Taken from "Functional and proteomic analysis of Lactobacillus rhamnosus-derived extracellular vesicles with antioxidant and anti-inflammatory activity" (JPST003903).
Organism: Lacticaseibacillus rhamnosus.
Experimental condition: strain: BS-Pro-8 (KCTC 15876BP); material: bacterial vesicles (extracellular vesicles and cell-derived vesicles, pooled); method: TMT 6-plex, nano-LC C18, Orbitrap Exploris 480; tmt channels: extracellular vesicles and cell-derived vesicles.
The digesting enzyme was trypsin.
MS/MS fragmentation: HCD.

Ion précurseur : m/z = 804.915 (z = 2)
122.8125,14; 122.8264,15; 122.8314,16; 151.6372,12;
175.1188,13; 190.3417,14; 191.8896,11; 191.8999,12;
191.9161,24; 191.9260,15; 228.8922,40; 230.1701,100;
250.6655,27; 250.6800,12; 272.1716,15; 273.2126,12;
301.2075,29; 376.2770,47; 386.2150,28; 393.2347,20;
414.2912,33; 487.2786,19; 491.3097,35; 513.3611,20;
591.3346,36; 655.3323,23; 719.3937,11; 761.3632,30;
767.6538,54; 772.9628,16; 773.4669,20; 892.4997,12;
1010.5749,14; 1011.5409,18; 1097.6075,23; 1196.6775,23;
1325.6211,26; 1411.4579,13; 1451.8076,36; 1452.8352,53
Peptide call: [TMT6plex]-YFDGSVIPDNPR, probability 0.90
Monoisotopic mass: 1607.8147 Da
Bonds covered: 6 of 11
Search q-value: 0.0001
Protein's organism: Lacticaseibacillus rhamnosus
Assignments: {"y1": 175.1188, "intact tag": 230.1701, "y2": 272.1716, "y3": 386.2150, "b1": 393.2347, "b3": 655.3323, "b7": 1011.5409}
Probably mixed in: [TMT6plex]-AIVSYELTQK[TMT6plex] [z=2] - y1 376.2770, b2 414.2912, b3 513.3611, b6 892.4997, y6 1010.5749, y7 1097.6075, y8 1196.6775